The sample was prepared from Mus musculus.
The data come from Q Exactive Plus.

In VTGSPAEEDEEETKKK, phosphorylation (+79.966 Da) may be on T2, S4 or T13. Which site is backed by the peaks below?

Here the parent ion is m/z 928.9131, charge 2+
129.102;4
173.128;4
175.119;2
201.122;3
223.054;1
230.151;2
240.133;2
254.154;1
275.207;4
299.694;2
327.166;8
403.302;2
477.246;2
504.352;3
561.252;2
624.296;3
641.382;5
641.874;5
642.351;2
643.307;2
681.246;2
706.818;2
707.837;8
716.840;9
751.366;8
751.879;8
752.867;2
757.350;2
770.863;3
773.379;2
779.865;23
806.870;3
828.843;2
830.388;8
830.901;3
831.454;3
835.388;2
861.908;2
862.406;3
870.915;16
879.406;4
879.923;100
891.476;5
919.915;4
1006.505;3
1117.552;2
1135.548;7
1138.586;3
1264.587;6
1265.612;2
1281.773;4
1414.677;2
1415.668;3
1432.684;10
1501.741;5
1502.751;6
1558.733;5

So it is S4: VTGS[Phospho]PAEEDEEETKKK. b2 at 201.122 and y14++ at 828.843: consistent with S4, not with T2. The fragment evidence, y12++ at 716.840, y9 at 1135.548 and y12 at 1432.684, agrees with S4 but not with T13.

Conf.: confident
Fragment annotation: 129.10 = y1-H2O, 173.13 = a2, 201.12 = b2, 230.15 = a3, 240.13 = b3-H2O, 275.21 = y2, 327.17 = b4-H3PO4, 403.30 = y3, 504.35 = y4, 624.30 = b7-H3PO4, 707.84 = y12-H2O++, 716.84 = y12++, 779.87 = y14-H3PO4++, 806.87 = b15-H3PO4++, 828.84 = y14++, 830.39 = y15-H3PO4++, 830.90 = y15-H3PO4++ isotope, 879.92 = p-H3PO4++, 891.48 = y7, 919.92 = p-H2O++, 1006.51 = y8, 1117.55 = y9-H2O, 1135.55 = y9, 1264.59 = y10, 1414.68 = y12-H2O, 1415.67 = y12-NH3, 1432.68 = y12, 1558.73 = y14-H3PO4